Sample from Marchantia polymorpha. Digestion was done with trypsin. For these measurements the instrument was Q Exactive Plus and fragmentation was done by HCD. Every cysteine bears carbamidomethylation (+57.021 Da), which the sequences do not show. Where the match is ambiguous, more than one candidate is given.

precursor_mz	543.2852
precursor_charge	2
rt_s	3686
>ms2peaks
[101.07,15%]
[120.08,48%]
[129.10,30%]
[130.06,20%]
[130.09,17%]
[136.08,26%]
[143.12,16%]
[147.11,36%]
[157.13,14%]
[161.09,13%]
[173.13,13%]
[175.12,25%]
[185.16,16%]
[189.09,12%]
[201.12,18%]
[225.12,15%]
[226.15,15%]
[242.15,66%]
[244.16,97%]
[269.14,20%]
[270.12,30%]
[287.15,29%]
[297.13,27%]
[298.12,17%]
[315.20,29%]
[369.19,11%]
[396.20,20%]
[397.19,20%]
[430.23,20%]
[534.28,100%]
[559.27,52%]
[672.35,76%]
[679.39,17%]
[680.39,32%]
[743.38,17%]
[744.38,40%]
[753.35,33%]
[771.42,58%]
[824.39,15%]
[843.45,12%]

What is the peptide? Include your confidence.
1) QWVIEDAPK - 99%

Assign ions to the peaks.
101.07 (a1), 129.10 (y1-H2O), 130.09 (y1-NH3), 147.11 (y1), 226.15 (y2-H2O), 244.16 (y2), 287.15 (a2), 297.13 (b2-H2O), 298.12 (b2-NH3), 315.20 (y3), 396.20 (b3-H2O), 397.19 (b3-NH3), 430.23 (y4), 534.28 (p-H2O++), 559.27 (y5), 672.35 (y6), 753.35 (b6-H2O), 771.42 (y7), 824.39 (b7-H2O)

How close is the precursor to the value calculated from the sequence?
The expected m/z is 543.2849, making the error +0.5 ppm.